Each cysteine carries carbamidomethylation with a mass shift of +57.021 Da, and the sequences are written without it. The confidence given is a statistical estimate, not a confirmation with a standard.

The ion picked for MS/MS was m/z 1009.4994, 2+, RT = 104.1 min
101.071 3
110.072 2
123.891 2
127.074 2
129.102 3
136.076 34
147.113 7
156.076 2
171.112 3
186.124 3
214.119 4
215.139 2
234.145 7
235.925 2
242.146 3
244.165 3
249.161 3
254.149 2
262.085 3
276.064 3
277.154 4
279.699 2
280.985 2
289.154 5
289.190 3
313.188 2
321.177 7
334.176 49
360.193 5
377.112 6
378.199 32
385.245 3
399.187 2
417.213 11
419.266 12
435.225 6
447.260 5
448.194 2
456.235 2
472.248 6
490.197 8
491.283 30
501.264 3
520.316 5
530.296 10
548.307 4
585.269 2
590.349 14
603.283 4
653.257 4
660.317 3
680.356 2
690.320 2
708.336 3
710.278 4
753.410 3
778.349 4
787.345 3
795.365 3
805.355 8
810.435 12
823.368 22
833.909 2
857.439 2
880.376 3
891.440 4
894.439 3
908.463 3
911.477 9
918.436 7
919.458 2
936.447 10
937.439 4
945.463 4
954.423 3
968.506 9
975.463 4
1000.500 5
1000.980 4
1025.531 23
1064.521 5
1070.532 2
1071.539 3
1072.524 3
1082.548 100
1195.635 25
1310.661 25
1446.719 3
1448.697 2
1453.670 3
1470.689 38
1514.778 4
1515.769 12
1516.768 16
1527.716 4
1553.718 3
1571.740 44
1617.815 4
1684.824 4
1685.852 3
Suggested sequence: IGYLTCDIGGGTGYVLGSSK
P(correct): 99%
Theoretical neutral mass: 2016.9826 Da
Explained intensity: 76%
Bonds covered: 18 of 19
Order not fixed by the main ion series: I1-G2
Identified fragments: 147.113 -> y1, 234.145 -> y2, 321.177 -> y3, 378.199 -> y4, 491.283 -> y5, 590.349 -> y6, 753.410 -> y7, 810.435 -> y8, 911.477 -> y9, 968.506 -> y10, 1025.531 -> y11, 1082.548 -> y12, 1195.635 -> y13, 1310.661 -> y14, 1470.689 -> y15, 1571.740 -> y16, 1684.824 -> y17, 171.112 -> b2, 334.176 -> b3, 447.260 -> b4, 548.307 -> b5, 708.336 -> b6, 823.368 -> b7, 936.447 -> b8, 1527.716 -> b15, 129.102 -> y1-H2O, 1453.670 -> y15-NH3, 1553.718 -> y16-H2O, 833.909 -> y17-H2O++, 530.296 -> b5-H2O, 805.355 -> b7-H2O, 918.436 -> b8-H2O, 975.463 -> b9-H2O, 419.266 -> a4, 520.316 -> a5, 1000.500 -> p-H2O++, 1000.980 -> p-NH3++, 215.139 -> int LT, 249.161 -> int YL-CO, 262.085 -> int TC, 276.064 -> int CD, 277.154 -> int YL, 377.112 -> int TCD, 435.225 -> int GYLT, 490.197 -> int LTCD, 136.076 -> imm. Y

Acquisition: Enzyme: trypsin. Instrument used: Orbitrap Exploris 480. Fragmentation used: HCD.